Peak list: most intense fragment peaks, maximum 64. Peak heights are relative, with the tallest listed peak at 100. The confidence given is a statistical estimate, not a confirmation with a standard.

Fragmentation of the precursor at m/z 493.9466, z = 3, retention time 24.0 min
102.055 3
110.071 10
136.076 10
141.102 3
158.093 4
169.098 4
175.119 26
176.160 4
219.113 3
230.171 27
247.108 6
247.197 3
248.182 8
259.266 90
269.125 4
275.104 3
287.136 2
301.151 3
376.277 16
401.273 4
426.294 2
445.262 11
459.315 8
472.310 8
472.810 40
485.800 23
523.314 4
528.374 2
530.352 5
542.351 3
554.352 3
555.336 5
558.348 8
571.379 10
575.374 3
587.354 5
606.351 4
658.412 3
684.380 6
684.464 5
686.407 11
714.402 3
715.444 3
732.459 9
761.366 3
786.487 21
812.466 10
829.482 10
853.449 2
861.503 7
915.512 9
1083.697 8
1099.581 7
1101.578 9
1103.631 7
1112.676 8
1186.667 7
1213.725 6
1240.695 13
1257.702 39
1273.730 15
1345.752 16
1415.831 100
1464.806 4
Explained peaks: 230.171 [tag ion], 175.119 [y1], 732.459 [y4], 1112.676 [b6-CH4SO], 861.503 [y5], 1103.631 [y7], 684.380 [b4-CH4SO], 555.336 [b3-CH4SO], 158.093 [y1-NH3], 102.055 [imm E], 287.136 [y2-NH3], 426.294 [b2-CH4SO]
Best match: (tmt)-M(ox)LEEAK(tmt)ER
Confidence: very likely
Alternative assignments: n/a
PTMs: a TMT 6/10/11-plex tag on the N-terminus, oxidation on M1 and a TMT 6/10/11-plex tag on K6; Calculated monoisotopic mass: 1478.8169 Da; Error: +0.7 ppm; Explained intensity: 15%; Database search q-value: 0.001; Measured neutral mass: 1478.818 Da; Stretches of unproven order: L2-E3, A5-E7

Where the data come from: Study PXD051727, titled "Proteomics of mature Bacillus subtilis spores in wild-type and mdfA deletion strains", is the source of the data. Derived from Bacillus subtilis PY79. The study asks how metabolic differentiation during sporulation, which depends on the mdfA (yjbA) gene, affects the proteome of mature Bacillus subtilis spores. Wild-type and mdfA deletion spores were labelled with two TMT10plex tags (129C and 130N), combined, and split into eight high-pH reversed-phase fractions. Proteolysis: trypsin. The mass spectrometer was Orbitrap Fusion.